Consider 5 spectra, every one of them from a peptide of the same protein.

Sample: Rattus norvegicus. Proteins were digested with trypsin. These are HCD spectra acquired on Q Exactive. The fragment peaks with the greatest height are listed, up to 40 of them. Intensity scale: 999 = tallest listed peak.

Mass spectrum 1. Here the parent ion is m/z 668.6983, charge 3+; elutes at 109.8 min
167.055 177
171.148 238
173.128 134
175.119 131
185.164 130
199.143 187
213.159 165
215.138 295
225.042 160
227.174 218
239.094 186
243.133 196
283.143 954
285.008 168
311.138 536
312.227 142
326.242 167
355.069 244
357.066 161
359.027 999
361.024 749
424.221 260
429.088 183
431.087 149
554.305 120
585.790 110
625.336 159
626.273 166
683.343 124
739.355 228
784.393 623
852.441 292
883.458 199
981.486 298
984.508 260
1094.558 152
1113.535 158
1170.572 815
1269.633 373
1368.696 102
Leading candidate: FYLLVVVGETVTEEHLR
Certainty: near certain, 99%
Could also be: n/a
Peak labels:
ion	m/z
internal VV-CO	171.15
y1+	175.12
internal LV-CO	185.16
internal VV	199.14
internal LV	213.16
internal LL	227.17
a2+	283.14
b2+	311.14
internal LVV	312.23
internal LLV	326.24
b3+	424.22
y4+	554.31
y10++	585.79
y5+	683.34
y6+	784.39
y7+	883.46
y8+	984.51
y9+	1113.54
y10+	1170.57
y11+	1269.63
y12+	1368.70

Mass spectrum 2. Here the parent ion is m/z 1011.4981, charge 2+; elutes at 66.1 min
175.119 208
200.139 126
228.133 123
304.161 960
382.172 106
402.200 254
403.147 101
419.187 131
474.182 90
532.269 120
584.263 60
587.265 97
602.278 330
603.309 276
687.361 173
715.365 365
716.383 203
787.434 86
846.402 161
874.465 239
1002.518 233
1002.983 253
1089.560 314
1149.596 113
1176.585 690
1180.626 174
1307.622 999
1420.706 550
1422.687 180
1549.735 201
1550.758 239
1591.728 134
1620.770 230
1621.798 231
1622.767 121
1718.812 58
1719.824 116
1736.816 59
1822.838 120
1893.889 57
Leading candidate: KASDAEIMSSQSALALDER
Certainty: near certain, 99%
Could also be: n/a
Peak labels:
ion	m/z
y1+	175.12
b2+	200.14
y2+	304.16
b4+	402.20
internal SDAE	403.15
y3+	419.19
y4+	532.27
b6-H2O+	584.26
b6+	602.28
y5+	603.31
a7+	687.36
b7+	715.37
y6+	716.38
y7+	787.43
b8+	846.40
y8+	874.47
y9+	1002.52
precursor-NH3++	1002.98
y10+	1089.56
y11+	1176.59
y12+	1307.62
y13+	1420.71
y14+	1549.74
y15+	1620.77
b17+	1718.81
b17+ M+1	1719.82
y17+	1822.84
y18+	1893.89

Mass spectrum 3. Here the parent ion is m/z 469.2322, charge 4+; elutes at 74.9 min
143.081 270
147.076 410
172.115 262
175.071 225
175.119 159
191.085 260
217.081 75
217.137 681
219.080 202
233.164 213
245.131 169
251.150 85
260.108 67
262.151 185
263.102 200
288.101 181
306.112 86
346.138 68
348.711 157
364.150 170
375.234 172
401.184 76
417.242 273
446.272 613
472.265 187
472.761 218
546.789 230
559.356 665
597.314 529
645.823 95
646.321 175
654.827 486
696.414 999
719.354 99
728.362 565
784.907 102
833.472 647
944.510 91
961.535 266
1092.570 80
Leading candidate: SSMLFDTMQHHLALSR
Certainty: near certain, 99%
Could also be: n/a
Peak labels:
ion	m/z
a2+	147.08
b2+	175.07
y1+	175.12
internal SM-CO	191.09
internal DT	217.08
internal ML-CO	217.14
internal SM	219.08
internal ML	245.13
internal HL	251.15
internal MQ	260.11
y2+	262.15
internal FD	263.10
b3-H2O+	288.10
b3+	306.11
internal FDT-H2O	346.14
y6++	348.71
internal FDT	364.15
y3+	375.23
b4-H2O+	401.18
y7++	417.24
y4+	446.27
y8-H2O++	472.27
y8-NH3++	472.76
y9++	546.79
y5+	559.36
y10++	597.31
y11-H2O++	645.82
y11++	654.83
y6+	696.41
y12-H2O++	719.35
y12++	728.36
y13++	784.91
y7+	833.47
y8-NH3+	944.51
y8+	961.54
y9+	1092.57

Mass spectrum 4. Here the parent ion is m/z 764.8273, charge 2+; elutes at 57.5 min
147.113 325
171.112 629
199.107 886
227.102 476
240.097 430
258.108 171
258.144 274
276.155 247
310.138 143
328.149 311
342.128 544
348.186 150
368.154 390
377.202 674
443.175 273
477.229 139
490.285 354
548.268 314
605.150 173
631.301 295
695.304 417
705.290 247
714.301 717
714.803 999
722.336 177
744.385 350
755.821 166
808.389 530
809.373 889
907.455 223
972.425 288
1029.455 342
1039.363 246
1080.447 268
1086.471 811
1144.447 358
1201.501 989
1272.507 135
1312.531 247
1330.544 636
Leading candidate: TPEDGGYSCEITEK
Certainty: near certain, 99%
Could also be: n/a
Peak labels:
ion	m/z
y1+	147.11
a2+	171.11
b2+	199.11
internal PE	227.10
y2-H2O+	258.14
y2+	276.16
b3-H2O+	310.14
b3+	328.15
internal PED	342.13
y3+	377.20
b4+	443.18
y4+	490.29
y13-H2O++	705.29
y13++	714.30
y13++ M+1	714.80
y6+	722.34
precursor-H2O++	755.82
y7+	809.37
y8+	972.43
y9+	1029.46
b10+	1039.36
y10+	1086.47
y11+	1201.50
y12-H2O+	1312.53
y12+	1330.54

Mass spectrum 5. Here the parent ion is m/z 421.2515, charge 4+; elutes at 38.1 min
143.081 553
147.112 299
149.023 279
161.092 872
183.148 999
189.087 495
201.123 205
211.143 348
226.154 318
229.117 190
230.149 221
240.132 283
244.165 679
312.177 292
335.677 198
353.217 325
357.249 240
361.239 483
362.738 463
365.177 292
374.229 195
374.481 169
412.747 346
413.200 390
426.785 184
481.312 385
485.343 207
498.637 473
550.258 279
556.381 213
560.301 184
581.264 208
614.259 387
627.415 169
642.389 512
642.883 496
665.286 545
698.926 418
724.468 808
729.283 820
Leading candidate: STPLSDTKKPAALKPK
Certainty: near certain, 99%
Could also be: n/a
Peak labels:
ion	m/z
internal AA	143.08
y1+	147.11
a2+	161.09
internal PL-CO	183.15
b2+	189.09
internal LS	201.12
internal PL	211.14
y2-H2O+	226.15
internal TK	230.15
internal PAA	240.13
y2+	244.17
internal PAAL	353.22
y10+++	361.24
y7++	362.74
y14++++	374.23
y14++++ M+1	374.48
internal PLSD	413.20
y8++	426.79
internal PAALK	481.31
y4+	485.34
y14+++	498.64
y5+	556.38
y6+	627.42
y12++	642.39
y13++	698.93
y7+	724.47

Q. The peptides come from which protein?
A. Microtubule-associated protein 1B (Map1b, P15205).